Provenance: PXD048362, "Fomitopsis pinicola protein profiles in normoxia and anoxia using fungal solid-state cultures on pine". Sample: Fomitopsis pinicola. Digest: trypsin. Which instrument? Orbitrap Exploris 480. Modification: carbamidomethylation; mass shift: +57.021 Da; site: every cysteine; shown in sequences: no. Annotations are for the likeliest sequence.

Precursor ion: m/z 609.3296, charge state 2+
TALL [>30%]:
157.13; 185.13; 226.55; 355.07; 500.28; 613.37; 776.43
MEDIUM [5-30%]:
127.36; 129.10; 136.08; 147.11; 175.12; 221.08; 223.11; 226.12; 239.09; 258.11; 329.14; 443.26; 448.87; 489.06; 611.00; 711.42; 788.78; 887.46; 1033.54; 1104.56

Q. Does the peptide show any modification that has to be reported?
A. None to report.

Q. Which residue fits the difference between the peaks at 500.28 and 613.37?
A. Here the gap is 113.09, a match for leucine or isoleucine (L/I) with its residue mass of 113.08.

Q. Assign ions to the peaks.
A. {"y1-H2O": 129.10, "imm Y": 136.08, "y1": 147.11, "a2": 157.13, "b2": 185.13, "internal PQ": 226.12, "internal EQ": 258.11, "internal AEQ": 329.14, "y4": 443.26, "y5": 500.28, "y6": 613.37, "y7": 776.43, "y8-NH3": 887.46, "y9": 1033.54, "y10": 1104.56}

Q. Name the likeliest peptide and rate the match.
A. IAEQYLGPQAK - confident, 99%

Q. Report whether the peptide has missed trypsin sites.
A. Missed cleavages: none.